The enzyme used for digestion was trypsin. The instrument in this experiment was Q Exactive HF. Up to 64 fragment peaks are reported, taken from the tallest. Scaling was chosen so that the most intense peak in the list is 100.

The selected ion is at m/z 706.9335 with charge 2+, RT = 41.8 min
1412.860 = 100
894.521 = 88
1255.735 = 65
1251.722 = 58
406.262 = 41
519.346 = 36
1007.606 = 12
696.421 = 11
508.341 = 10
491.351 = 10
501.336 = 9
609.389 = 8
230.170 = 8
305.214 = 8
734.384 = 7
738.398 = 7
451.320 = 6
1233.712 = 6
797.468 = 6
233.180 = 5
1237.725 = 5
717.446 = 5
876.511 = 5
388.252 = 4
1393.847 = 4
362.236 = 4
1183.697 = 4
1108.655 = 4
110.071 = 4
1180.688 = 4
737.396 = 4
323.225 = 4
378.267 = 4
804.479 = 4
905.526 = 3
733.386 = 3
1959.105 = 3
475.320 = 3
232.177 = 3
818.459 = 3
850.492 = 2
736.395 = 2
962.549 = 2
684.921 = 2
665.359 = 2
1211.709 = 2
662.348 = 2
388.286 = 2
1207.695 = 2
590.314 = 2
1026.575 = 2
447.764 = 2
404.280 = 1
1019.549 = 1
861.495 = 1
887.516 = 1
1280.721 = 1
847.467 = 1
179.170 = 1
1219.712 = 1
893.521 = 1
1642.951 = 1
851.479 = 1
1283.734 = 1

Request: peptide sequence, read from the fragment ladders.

In neutral form, the 2+ precursor at m/z 706.9335 has a mass of 1411.852 Da.

y ladder, starting at 19.018 for water plus a proton, read from the C-terminus:
y1 451.320: +432.302 = K(+304.21)
y2 508.341: +57.021 = G
y3 609.389: +101.048 = T
y4 696.421: +87.032 = S
y5 797.468: +101.047 = T
y6 894.521: +97.053 = P
y7 1007.606: +113.085 = L/I
From the last y ion up to MH+: 405.25 = T with the terminal +304.21

b ions: N-terminus first, starting mass one proton (1.007):
b1 406.262: +405.255 = T with the terminal +304.21
b2 519.346: +113.084 = L/I
b4 717.446: +198.100 = a mass that would fit P + T
b5 804.479: +87.033 = S
b6 905.526: +101.047 = T
b7 962.549: +57.023 = G
Mass difference, last b ion to MH+ minus H2O: 432.30 = K(+304.21)

The match is [TMTpro]-TIPTSTGK[TMTpro] (calculated mass 1411.853 Da). Note that the steps do not separate L from I.

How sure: high
Assignments: 1412.860 = parent, 894.521 = y6, 406.262 = b1, 519.346 = b2, 1007.606 = y7, 696.421 = y4, 508.341 = y2, 491.351 = a2, 501.336 = b2-18, 609.389 = y3, 305.214 = whole tag, 451.320 = y1, 797.468 = y5, 717.446 = b4, 876.511 = y6-18, 378.267 = a1, 804.479 = b5, 905.526 = b6, 962.549 = b7, 447.764 = y6^2+, 887.516 = b6-18